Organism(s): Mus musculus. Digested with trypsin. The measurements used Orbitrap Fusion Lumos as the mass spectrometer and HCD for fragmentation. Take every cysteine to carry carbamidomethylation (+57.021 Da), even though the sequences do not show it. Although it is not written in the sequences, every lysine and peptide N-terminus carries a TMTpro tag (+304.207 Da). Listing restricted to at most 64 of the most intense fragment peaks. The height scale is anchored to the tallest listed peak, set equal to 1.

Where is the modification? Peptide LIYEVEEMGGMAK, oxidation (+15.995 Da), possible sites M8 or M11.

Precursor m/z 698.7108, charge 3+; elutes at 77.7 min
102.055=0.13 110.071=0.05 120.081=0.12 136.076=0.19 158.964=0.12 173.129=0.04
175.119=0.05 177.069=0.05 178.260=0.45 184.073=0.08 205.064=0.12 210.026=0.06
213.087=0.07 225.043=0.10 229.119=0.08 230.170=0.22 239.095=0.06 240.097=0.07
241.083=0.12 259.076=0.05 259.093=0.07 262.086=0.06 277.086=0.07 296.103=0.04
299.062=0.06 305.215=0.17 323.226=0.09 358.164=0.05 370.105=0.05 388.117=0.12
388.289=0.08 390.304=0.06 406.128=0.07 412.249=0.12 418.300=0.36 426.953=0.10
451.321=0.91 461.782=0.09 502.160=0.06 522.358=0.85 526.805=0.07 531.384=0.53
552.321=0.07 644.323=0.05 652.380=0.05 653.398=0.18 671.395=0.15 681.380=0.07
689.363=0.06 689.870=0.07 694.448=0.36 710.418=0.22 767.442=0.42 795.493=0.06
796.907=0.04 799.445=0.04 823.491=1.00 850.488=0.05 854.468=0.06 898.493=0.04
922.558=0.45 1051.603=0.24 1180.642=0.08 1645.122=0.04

The site that agrees with y3 at 653.398, y4 at 710.418 and y5 at 767.442 is M8 and not M11. The peptide is LIYEVEEM(+15.99)GGMAK, with the modification on M8.

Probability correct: 99%
Marked peaks: immonium E 102.06 | immonium Y 136.08 | int. M(+15.99)G-CO 177.07 | int. M(+15.99)G 205.06 | int. EV 229.12 | int. EE-H2O 241.08 | int. EM(+15.99)-H2O 259.08 | int. EE 259.09 | int. M(+15.99)GG 262.09 | int. EM(+15.99) 277.09 | tag ion 305.22 | int. EVE 358.16 | int. EEM(+15.99)-H2O 388.12 | a1 390.30 | int. EEM(+15.99) 406.13 | b1 418.30 | y1 451.32 | y2 522.36 | b2 531.38 | y3 653.40 | b3 694.45 | y4 710.42 | y5 767.44 | a4 795.49 | b4 823.49 | b5 922.56 | b6 1051.60 | b7 1180.64